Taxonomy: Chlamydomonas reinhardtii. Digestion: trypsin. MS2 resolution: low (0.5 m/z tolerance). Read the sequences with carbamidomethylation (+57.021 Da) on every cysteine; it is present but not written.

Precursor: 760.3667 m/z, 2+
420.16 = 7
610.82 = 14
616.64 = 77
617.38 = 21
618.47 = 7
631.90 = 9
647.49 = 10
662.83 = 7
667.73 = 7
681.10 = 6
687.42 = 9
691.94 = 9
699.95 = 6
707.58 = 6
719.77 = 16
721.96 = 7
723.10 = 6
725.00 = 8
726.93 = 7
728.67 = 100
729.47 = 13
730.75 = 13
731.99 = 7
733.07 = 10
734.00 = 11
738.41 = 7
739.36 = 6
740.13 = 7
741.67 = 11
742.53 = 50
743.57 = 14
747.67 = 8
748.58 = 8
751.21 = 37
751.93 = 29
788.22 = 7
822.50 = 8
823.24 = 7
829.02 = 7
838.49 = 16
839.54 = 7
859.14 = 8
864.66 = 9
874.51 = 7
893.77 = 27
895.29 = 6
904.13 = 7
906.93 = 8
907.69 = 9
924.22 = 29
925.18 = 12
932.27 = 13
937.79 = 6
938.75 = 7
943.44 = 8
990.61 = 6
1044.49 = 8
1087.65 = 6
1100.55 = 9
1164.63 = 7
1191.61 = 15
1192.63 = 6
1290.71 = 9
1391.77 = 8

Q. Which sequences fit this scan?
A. KTVFTNFM(ox)DLCK, probability 0.99

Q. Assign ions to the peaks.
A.
751.21	prec-H2O++
838.49	b7
1191.61	y9
687.42	b11++ or y11-H2O++
1100.55	b9
1290.71	y10
943.44	y7
1044.49	y8
1391.77	y11
420.16	y3
839.54	b7 iso1
1192.63	y9 iso1

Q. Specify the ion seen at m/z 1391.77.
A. For m/z 1391.77, the assignment is y11: the last 11 residues (TVFTNFMDLCK), charge 1+.